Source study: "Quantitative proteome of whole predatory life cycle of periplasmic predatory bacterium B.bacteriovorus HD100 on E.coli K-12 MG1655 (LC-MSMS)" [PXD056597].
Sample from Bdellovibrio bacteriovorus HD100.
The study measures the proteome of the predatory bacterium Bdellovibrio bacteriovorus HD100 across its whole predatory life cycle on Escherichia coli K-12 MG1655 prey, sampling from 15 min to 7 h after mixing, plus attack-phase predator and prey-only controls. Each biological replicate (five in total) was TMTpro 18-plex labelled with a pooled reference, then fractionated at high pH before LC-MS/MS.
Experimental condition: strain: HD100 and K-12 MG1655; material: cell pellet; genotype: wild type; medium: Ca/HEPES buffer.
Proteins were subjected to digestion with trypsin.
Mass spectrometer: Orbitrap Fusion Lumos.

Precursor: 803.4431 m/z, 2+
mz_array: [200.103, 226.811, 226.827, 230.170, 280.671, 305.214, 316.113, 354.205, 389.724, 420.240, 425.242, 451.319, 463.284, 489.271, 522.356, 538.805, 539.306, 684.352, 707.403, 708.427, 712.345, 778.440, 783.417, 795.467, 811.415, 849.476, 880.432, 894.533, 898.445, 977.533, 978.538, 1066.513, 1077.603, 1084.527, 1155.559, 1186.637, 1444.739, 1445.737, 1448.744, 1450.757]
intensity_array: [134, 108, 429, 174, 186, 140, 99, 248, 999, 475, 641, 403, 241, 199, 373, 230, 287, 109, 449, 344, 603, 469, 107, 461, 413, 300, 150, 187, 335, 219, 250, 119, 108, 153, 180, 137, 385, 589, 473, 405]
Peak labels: {"y1": 451.319, "y2": 522.356, "y4": 795.467, "y5": 894.533, "y7": 1186.637, "b1": 420.240, "b3": 712.345, "b4": 811.415, "b5": 898.445, "b6": 1084.527, "b7": 1155.559, "y4-NH3": 778.440, "y4-NH3²⁺": 389.724, "b5-H2O": 880.432, "b6-H2O": 1066.513, "a3": 684.352, "a4": 783.417, "tag ion": 305.214}
What it could be:
- (tmtpro)-DYEVSWAK(tmtpro), probability 99%
PTMs: a TMTpro tag on the N-terminus and a TMTpro tag on K8 | Chemical formula: C62[13C]14H114N12[15N]4O21 | Error: +1.3 ppm | Intensity explained: 47% | Bonds covered: 6 of 7 | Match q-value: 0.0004 | From protein: Conserved Two-component response regulator (Bd3451, Q6MHT7) | Species: Bdellovibrio bacteriovorus